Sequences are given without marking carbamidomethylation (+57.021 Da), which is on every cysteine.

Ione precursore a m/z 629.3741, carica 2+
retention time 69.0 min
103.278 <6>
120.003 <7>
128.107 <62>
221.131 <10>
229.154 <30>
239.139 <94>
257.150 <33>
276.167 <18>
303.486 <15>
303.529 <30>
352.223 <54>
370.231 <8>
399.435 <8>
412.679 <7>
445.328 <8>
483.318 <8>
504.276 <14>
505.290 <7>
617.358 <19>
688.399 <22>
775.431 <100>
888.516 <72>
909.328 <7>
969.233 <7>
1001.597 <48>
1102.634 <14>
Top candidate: (+42.01)-ITLLSALVETR (probable)
Elemental formula: C56H100N14O18
Monoisotopic mass: 1256.7340 Da
Labelled peaks:
mz,ion
128.107,a1
229.154,a2
239.139,b2-18
257.150,b2
276.167,y2
352.223,b3-18
370.231,b3
483.318,b4
504.276,y4
617.358,y5
688.399,y6
775.431,y7
888.516,y8
1001.597,y9
1102.634,y10

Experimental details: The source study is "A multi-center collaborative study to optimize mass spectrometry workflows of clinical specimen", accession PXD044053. Organism(s): Homo sapiens. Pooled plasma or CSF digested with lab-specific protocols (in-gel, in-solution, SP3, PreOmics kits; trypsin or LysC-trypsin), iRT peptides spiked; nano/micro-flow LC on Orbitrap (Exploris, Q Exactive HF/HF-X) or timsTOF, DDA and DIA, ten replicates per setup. Proteins were proteolysed with trypsin. Acquired with HCD fragmentation.